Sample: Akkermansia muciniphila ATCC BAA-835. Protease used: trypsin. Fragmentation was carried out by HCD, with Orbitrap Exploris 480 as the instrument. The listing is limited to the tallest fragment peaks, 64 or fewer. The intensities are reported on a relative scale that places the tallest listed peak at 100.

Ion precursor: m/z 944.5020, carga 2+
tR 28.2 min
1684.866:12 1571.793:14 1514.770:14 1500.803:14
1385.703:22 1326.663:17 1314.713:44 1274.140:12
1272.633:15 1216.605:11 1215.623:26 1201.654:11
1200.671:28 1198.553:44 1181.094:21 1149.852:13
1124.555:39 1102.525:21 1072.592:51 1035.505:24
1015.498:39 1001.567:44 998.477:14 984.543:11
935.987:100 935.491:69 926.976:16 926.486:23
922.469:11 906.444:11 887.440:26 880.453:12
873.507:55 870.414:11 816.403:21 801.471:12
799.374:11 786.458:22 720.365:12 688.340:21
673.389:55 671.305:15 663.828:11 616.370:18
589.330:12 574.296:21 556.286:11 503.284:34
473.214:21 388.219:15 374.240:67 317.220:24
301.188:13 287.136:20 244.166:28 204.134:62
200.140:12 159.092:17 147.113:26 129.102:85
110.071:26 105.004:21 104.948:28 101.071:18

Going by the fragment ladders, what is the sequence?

With m/z 944.5020 and charge 2+, the precursor has a neutral mass of 1886.989 Da.

Stepping through the y ions from the C-terminus, beginning from water plus a proton (19.018):
y1 147.113: +128.095 = K
y2 204.134: +57.021 = G
y3 317.220: +113.086 = L/I
y4 374.240: +57.020 = G
y5 503.284: +129.044 = E
y6 616.370: +113.086 = L/I
y7 673.389: +57.019 = G
y9 873.507: +200.118 = a gap consistent with L/I + S, or T + V
y10 1001.567: +128.060 = Q
y11 1072.592: +71.025 = A
y13 1314.713: +242.121 = a gap consistent with E + L/I, or K + N, or N + Q
y14 1500.803: +186.090 = W
The last y ion falls 387.19 short of MH+, which corresponds to unidentified residues

The b ions, taken from the N-terminus, build up from a proton (1.007):
b2 200.140: +199.133 = a gap consistent with A + K
b3 301.188: +101.048 = T
b4 388.219: +87.031 = S
b5 574.296: +186.077 = W
b6 688.340: +114.044 = N
b7 816.403: +128.063 = Q
b8 887.440: +71.037 = A
b9 1015.498: +128.058 = Q
b10 1102.525: +87.027 = S
b11 1215.623: +113.098 = L/I
b12 1272.633: +57.010 = G
b13 1385.703: +113.070 = L/I
b? 1684.866: +299.163 = a gap consistent with L/I + W
Step from the final b ion to the whole peptide (MH+ - H2O): 185.12 = a gap consistent with G + K

These steps get as far as <gap 199.133>TSWNQAQSLGLEGLGK, leaving the gaps open. I and L are not distinguished.

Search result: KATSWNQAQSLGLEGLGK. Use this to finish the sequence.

KA accounts for the 199.133 gap (calc. 199.132).
Total: 1886.985 Da calculated, 1886.989 Da from the precursor.

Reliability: almost certain
Peak assignments:
147.113,y1+
204.134,y2+
317.220,y3+
374.240,y4+
503.284,y5+
616.370,y6+
673.389,y7+
873.507,y9+
1001.567,y10+
1072.592,y11+
1200.671,y12+
1314.713,y13+
1500.803,y14+
880.453,y17++
200.140,b2+
301.188,b3+
388.219,b4+
574.296,b5+
688.340,b6+
816.403,b7+
887.440,b8+
1015.498,b9+
1102.525,b10+
1215.623,b11+
1272.633,b12+
1385.703,b13+
1514.770,b14+
1571.793,b15+
1684.866,b16+
129.102,y1-H2O+
984.543,y10-NH3+
556.286,b5-H2O+
799.374,b7-NH3+
870.414,b8-NH3+
998.477,b9-NH3+
935.491,prec-H2O++
935.987,prec-NH3++
287.136,int AQS
101.071,imm. Q
159.092,imm. W